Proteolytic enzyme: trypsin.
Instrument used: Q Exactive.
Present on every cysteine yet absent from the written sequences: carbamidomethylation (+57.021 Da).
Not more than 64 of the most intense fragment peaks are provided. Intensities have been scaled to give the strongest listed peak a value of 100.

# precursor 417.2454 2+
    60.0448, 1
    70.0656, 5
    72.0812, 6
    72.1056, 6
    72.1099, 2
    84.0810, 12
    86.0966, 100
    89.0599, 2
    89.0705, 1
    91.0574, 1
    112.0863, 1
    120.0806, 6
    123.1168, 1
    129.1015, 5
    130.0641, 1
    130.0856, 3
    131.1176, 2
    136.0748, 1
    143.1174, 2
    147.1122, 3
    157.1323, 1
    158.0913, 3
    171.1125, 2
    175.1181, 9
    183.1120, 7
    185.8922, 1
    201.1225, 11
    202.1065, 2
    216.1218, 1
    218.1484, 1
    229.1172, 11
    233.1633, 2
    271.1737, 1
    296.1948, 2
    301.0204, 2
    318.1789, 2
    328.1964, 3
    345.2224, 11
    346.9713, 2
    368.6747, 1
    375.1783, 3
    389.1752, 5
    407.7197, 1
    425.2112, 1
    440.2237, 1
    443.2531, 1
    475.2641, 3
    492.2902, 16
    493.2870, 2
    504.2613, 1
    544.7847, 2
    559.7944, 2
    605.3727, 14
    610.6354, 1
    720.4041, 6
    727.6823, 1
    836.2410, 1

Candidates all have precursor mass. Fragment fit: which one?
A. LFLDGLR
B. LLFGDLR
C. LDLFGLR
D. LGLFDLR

C, sequence LDLFGLR. The b and y ion matches total 3 for A, 2 for B, 6 for C and 3 for D.

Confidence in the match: 99%
Fragment annotation: {"imm L/I": 86.0966, "imm R-NH3": 112.0863, "imm F": 120.0806, "internal GL-CO": 143.1174, "y1-NH3": 158.0913, "internal GL": 171.1125, "y1": 175.1181, "a2": 201.1225, "b2": 229.1172, "y2-NH3": 271.1737, "internal LFG": 318.1789, "y3-NH3": 328.1964, "y3": 345.2224, "y4-NH3": 475.2641, "y4": 492.2902, "y5": 605.3727, "y6": 720.4041}